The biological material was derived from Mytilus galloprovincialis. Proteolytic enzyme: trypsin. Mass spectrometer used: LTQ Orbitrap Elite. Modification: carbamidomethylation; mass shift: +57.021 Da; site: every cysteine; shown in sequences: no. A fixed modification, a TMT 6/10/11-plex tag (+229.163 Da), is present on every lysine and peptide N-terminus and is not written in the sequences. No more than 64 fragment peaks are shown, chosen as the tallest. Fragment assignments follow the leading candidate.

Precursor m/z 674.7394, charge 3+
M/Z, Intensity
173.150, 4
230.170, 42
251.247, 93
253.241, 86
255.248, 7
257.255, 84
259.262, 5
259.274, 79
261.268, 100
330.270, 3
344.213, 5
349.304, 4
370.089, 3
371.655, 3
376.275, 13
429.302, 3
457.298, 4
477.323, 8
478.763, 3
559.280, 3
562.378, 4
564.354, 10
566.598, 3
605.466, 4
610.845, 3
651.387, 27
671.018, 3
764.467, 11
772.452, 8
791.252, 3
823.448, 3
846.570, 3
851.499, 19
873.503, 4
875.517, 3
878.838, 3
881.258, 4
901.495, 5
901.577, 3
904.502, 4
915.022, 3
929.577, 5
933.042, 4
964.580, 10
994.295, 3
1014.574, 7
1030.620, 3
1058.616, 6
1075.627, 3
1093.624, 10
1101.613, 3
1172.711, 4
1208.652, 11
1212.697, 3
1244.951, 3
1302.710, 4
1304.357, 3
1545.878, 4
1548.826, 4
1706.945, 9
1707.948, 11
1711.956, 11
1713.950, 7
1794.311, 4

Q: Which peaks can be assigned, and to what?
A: 230.170 = intact tag, 344.213 = b1, 376.275 = y1, 429.302 = a2, 457.298 = b2, 477.323 = y2, 564.354 = y3, 651.387 = y4, 764.467 = y5, 851.499 = y6, 901.577 = a4, 929.577 = b4, 964.580 = y7, 1030.620 = a5, 1058.616 = b5, 1075.627 = y8-H2O, 1093.624 = y8, 1208.652 = y9, 1545.878 = b10

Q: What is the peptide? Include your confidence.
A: NLKDELSLSSTK
Assignment confidence: 99%

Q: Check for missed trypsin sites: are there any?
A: missed=1; after K3.

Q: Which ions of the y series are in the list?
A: y1, y2, y3, y4, y5, y6, y7, y8 and y9.

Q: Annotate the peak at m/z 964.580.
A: That's y7 at m/z 964.580, in other words the last 7 residues (LSLSSTK), charge 1+.

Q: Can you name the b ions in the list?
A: b1, b2, b4, b5 and b10.